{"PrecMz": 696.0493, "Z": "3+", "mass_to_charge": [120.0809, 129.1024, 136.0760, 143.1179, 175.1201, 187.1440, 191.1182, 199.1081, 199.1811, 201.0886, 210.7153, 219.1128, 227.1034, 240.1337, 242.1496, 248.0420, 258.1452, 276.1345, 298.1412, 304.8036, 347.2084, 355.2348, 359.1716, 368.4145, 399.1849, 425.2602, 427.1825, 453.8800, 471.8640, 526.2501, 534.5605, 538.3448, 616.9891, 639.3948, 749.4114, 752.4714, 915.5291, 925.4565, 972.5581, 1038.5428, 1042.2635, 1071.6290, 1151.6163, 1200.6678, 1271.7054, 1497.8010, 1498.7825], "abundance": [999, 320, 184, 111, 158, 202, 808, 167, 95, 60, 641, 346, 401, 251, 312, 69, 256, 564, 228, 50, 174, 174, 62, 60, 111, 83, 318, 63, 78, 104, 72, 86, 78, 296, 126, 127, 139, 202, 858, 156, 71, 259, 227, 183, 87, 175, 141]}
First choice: AFGVTIPEAEVGYITIHLR, confident, 99%
Modifications: none | Monoisotopic mass: 2085.1259 Da | Share of listed intensity explained: 68% | Bonds covered: 13 of 18
Fragment matches: 120.0809 is imm. F; 972.5581 is y8; 191.1182 is a2; 276.1345 is b3; 227.1034 is int. PE; 219.1128 is b2; 427.1825 is int. PEAE; 639.3948 is y5; 1071.6290 is y9; 258.1452 is int. GVT; 240.1337 is int. GVT-H2O; 298.1412 is int. PEA; 136.0760 is imm. Y; 1200.6678 is y10; 1497.8010 is y13; 199.1081 is int. PE-CO; 175.1201 is y1; 915.5291 is y7; 752.4714 is y6; 749.4114 is y13++; 526.2501 is int. PEAEV; 1271.7054 is y11; 538.3448 is y4; 425.2602 is y3; 201.0886 is int. EA

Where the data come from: The analysed material came from Bacillus subtilis subsp. subtilis str. 168. Sample conditions: strain: 168. Digested with trypsin. The mass spectrometer was Q Exactive.